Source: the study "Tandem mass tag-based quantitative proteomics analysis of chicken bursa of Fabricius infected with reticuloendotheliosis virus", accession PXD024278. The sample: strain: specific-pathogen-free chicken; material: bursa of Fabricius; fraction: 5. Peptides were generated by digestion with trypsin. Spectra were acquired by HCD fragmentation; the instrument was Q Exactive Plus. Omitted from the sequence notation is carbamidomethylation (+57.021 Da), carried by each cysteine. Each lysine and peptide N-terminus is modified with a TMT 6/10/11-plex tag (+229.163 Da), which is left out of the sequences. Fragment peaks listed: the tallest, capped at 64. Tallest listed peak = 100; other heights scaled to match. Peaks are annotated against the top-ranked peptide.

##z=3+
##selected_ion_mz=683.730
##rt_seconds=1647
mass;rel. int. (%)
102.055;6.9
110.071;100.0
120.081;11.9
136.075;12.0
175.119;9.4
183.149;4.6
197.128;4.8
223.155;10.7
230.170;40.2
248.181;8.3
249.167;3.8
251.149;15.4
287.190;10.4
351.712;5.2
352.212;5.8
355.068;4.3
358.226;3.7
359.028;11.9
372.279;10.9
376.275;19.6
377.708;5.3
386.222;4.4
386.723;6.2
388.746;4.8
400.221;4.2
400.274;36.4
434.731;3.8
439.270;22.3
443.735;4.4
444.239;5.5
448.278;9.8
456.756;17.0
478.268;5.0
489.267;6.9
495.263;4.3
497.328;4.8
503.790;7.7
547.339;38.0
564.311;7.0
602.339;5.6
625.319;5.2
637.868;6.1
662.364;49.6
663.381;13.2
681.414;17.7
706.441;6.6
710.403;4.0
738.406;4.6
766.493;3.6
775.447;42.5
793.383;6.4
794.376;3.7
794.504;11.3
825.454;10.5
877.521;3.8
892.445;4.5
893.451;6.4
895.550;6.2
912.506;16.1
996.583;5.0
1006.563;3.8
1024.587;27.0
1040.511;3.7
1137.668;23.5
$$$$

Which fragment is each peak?
110.071 H immonium
662.364 y4
775.447 y5
230.170 whole tag
547.339 y3
400.274 b2
1024.587 b8
1137.668 b9
376.275 y1
681.414 b5
456.756 y6++
912.506 y6
251.149 int LH
794.504 b6
372.279 a2
223.155 int LH-CO
825.454 y13++
287.190 b1
102.055 E immonium
895.550 b7
637.868 b10++
625.319 int PPSLTE
996.583 a8
497.328 b3
1006.563 b8-H2O

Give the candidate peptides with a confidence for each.
GLPPSLTELHLDGNK
Estimated confidence: very strong
Lower-ranked matches: none

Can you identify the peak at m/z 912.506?
The signal at m/z 912.506 corresponds to y6, namely the last 6 residues (HLDGNK), charge 1+.

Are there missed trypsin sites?
Missed sites: 0.

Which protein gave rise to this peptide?
Decorin (DCN, P28675), residues 216 to 230.

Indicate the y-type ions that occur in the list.
y1, y3, y4, y5, y6 and y13.